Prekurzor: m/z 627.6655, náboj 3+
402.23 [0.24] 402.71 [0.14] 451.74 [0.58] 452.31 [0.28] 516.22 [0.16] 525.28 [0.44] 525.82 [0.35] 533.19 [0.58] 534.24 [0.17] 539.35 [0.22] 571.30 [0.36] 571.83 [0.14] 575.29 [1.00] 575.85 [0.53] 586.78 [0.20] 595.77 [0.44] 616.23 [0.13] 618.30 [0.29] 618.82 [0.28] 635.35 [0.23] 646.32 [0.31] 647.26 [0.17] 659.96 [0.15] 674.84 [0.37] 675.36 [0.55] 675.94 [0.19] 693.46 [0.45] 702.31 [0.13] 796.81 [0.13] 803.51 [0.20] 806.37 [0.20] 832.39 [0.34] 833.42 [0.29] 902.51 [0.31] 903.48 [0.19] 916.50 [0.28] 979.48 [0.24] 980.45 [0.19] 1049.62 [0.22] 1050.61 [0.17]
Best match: [TMTpro]-ATGTPAVFWLDENR - secure, 99%
Mods: a TMTpro tag on the N-terminus | Error: -0.3 ppm | Protein: Isocitrate dehydrogenase [NADP] (KY5_1371c, A0A291Q3V9) | Location: 477-490 | Taxon: Streptomyces formicae | Precursor neutral mass: 1879.975 Da | Order not fixed by the main ion series: A1-T4, D11-E12, N13-R14
Peak identities:
mz,ion
533.19,y4
646.32,y5
832.39,y6
979.48,y7
575.29,y9^2
635.35,b4
803.51,b6
902.51,b7
451.74,b7^2
1049.62,b8
525.28,b8^2
618.30,b9^2
675.36,b10^2
796.81,b12^2
647.26,y5 M+1
903.48,b7 M+1
980.45,y7 M+1
1050.61,b8 M+1

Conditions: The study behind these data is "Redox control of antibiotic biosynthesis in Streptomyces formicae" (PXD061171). The specimen is from Streptomyces formicae. The protease here was trypsin. Precursors were fragmented using CID; instrument: Orbitrap Eclipse. Fragments were measured at unit resolution, so match them within 0.5 m/z.